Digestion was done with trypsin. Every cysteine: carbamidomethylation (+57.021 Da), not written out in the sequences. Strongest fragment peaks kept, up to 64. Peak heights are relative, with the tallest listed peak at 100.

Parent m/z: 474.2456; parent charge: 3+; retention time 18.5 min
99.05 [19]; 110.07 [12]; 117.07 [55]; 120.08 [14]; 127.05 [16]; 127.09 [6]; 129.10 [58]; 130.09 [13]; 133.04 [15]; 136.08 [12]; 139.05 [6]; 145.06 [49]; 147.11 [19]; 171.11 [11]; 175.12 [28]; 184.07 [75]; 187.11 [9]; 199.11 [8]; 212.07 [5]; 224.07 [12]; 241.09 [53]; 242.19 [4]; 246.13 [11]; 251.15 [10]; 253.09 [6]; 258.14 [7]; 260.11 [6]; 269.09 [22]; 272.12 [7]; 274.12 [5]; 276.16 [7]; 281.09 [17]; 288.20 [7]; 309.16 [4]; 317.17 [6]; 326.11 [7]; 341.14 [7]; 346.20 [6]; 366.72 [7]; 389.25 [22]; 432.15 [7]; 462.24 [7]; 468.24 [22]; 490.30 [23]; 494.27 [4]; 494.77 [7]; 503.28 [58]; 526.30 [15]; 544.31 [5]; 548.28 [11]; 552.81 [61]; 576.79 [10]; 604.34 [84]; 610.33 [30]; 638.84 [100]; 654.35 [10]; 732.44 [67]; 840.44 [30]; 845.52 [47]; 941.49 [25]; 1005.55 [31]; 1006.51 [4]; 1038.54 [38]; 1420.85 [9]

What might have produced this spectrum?
GSGDVCLKNTTLR
Confidence: very strong, 99%

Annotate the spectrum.
- 117.07: a2
- 127.05: b2-H2O
- 133.04: immonium C(cam)
- 145.06: b2
- 175.12: y1
- 184.07: b3-H2O
- 242.19: int. LK
- 246.13: int. CL-CO
- 260.11: int. VC
- 272.12: int. GDV
- 274.12: int. CL
- 288.20: y2
- 366.72: y6(2+)
- 432.15: int. GDVC
- 468.24: prec-H2O(3+)
- 490.30: y4
- 494.27: y8-H2O(2+)
- 494.77: y8-NH3(2+)
- 503.28: y8(2+)
- 552.81: y9(2+)
- 604.34: y5
- 610.33: y10(2+)
- 638.84: y11(2+)
- 732.44: y6
- 845.52: y7
- 1005.55: y8

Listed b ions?
b2.

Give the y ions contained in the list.
y1, y2, y4, y5, y6, y7, y8, y9, y10 and y11.

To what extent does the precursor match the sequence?
The theoretical m/z is 474.2453, which gives an error of +0.7 ppm.